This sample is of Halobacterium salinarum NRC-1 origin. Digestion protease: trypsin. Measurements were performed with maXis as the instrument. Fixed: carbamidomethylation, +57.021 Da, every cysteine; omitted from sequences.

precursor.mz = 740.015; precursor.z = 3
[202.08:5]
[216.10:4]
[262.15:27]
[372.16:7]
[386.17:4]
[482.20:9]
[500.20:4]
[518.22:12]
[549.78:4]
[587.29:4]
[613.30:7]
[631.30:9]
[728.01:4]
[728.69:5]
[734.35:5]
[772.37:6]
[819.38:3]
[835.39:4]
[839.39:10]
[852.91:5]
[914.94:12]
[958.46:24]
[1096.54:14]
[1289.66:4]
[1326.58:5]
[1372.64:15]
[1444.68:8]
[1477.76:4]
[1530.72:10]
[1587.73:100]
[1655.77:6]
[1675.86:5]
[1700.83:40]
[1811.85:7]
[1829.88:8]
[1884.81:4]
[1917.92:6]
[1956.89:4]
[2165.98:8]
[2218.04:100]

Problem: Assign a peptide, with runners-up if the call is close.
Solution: GGSTSQIGSAFETRPYTTDSR
Conf.: 99%

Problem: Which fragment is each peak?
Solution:
* 202.08 = b3
* 216.10 = int SQ
* 262.15 = y2
* 372.16 = b5-H2O
* 500.20 = b6-H2O
* 518.22 = b6
* 613.30 = y10++
* 631.30 = b7
* 734.35 = precursor-NH3+++
* 839.39 = y7
* 914.94 = y16++
* 958.46 = y17++
* 1096.54 = y9
* 1372.64 = y11
* 1530.72 = y13
* 1587.73 = y14
* 1700.83 = y15
* 1811.85 = y16-NH3
* 1956.89 = b19
* 2218.04 = precursor

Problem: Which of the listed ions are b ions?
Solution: b3, b6, b7 and b19.

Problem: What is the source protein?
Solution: Uncharacterized protein (VNG_1934H, Q9HNV1), residues 144 to 164.

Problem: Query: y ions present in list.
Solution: y2, y7, y9, y10, y11, y13, y14, y15, y16 and y17.